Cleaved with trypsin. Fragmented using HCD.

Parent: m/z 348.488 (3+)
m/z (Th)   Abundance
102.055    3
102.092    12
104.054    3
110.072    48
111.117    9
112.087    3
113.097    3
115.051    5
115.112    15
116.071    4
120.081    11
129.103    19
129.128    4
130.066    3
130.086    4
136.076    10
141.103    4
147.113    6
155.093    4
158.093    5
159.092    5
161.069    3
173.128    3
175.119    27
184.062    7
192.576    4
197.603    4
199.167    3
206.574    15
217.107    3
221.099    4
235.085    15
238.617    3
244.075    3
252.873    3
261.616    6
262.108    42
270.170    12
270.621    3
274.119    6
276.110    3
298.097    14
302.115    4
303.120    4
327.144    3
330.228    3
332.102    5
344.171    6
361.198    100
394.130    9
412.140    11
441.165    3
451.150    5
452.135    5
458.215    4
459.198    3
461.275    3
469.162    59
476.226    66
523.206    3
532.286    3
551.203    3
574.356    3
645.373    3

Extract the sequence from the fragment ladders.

Precursor: m/z 348.488; charge: 3+; neutral mass: 1042.442 Da.

The y-ion series, read from the C-terminus, with a start of 19.018 (water plus a proton):
y1 175.119: +156.101 = R
y2 361.198: +186.079 = W
y3 476.226: +115.028 = D
What remains between the final y ion and the whole peptide (MH+)? 567.22 = an unresolved gap

b series, reading in from the N-terminus, initial value a proton (1.007):
b2 298.097: +297.090 = tentatively C(+57.02) + H, order unknown
b3 412.140: +114.043 = N
b4 469.162: +57.022 = G

Given the precursor mass, the b ion at 469.162 and the y ion at 476.226 break bonds that are 99.07 apart: V

From these steps alone: [gap 297.090]NGVDWR.

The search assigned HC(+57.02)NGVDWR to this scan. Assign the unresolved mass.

297.090 Da is HC(+57.02), whose residues add up to 297.090.
Total: 1042.440 Da calculated, 1042.442 Da from the precursor.

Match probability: 99%
Annotated peaks:
110.07	H immonium
112.09	R-NH3 immonium
158.09	y1-NH3
159.09	W immonium
175.12	y1
206.57	b3(2+)
235.09	b4(2+)
238.62	y3(2+)
274.12	int(DW-CO)
298.10	b2
302.12	int(DW)
332.10	int(C(+57.02)NG)
344.17	y2-NH3
361.20	y2
394.13	b3-H2O
412.14	b3
441.17	a4
451.15	b4-H2O
452.14	b4-NH3
458.22	y3-H2O
459.20	y3-NH3
469.16	b4
476.23	y3
551.20	b5-NH3